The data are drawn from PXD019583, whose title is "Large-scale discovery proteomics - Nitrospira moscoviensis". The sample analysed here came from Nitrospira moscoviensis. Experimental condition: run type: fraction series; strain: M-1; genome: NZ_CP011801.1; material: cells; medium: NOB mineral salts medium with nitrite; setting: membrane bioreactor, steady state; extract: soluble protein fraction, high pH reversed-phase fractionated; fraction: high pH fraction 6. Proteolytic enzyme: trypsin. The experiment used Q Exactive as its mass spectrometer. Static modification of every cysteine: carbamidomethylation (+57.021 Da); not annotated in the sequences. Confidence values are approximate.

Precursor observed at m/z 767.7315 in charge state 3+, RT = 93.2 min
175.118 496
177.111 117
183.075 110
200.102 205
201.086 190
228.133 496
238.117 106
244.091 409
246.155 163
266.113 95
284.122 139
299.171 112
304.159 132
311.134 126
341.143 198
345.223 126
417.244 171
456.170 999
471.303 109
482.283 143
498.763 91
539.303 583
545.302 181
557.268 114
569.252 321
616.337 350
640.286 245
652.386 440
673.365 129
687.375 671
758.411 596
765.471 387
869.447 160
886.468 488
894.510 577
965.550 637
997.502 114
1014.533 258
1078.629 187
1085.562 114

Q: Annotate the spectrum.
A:
y1 +R 175.12
y2 +E 304.16
y3 +L 417.24
y4 +Q 545.30
y5 +A 616.34
y6 +A 687.38
y7 +A 758.41
y8 +Q 886.47
y9 +Q 1014.53
y10 +A 1085.56
b2 +VQ 228.13
b6 673.37
y8-NH3 869.45
y9-NH3 997.50
y9-H2O²⁺ 498.76
internal QIG 299.17

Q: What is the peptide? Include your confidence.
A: VQIGQFLTEAEAQQAAAQLER
Probability correct: 0.99

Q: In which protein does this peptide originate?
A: Probable endolytic peptidoglycan transglycosylase RlpA (rlpA, A0A0K2GDM7), residues 190 to 210.

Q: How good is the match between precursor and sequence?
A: Error -1.5 ppm vs. calculated m/z 767.7326.